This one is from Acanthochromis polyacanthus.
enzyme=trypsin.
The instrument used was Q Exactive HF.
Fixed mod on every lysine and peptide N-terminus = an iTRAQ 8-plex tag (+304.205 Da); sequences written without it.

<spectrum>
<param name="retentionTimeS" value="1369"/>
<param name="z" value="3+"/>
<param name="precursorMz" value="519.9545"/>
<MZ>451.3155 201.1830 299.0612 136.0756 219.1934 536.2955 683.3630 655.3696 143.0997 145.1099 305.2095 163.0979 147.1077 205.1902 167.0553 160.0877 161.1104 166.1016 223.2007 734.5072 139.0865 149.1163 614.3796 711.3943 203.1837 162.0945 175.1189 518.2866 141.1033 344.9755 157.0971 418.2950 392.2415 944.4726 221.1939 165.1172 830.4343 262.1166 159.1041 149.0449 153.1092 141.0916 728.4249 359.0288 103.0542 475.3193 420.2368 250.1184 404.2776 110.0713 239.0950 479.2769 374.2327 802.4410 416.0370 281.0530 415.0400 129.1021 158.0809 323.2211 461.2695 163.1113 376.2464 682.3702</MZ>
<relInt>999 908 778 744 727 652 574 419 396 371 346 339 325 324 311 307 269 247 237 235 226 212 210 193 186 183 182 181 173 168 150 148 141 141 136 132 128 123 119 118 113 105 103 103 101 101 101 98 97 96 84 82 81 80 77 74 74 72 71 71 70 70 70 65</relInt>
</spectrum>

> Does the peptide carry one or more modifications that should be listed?
No modifications to list.

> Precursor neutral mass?
Result 1556.842 Da; calc: (m/z − 1.00728) × 3.

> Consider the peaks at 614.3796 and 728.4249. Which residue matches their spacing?
A difference of 114.0453 is observed; it matches asparagine (N), residue mass 114.0429.

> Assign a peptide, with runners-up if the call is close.
SSGFFNYK (secure)

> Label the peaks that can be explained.
136.0756: imm Y | 305.2095: whole tag | 392.2415: b1 | 451.3155: y1 | 461.2695: b2-H2O | 479.2769: b2 | 518.2866: b3-H2O | 536.2955: b3 | 614.3796: y2 | 655.3696: a4 | 683.3630: b4 | 711.3943: y3-NH3 | 728.4249: y3 | 802.4410: a5 | 830.4343: b5 | 944.4726: b6

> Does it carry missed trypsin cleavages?
Zero missed sites.

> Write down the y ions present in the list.
y1, y2 and y3.

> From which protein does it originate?
Diacylglycerol kinase (A0A3Q1GPJ6), residues 724 to 731; the same sequence is also encoded elsewhere (other genes: 1).

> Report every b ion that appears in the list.
b1, b2, b3, b4, b5 and b6.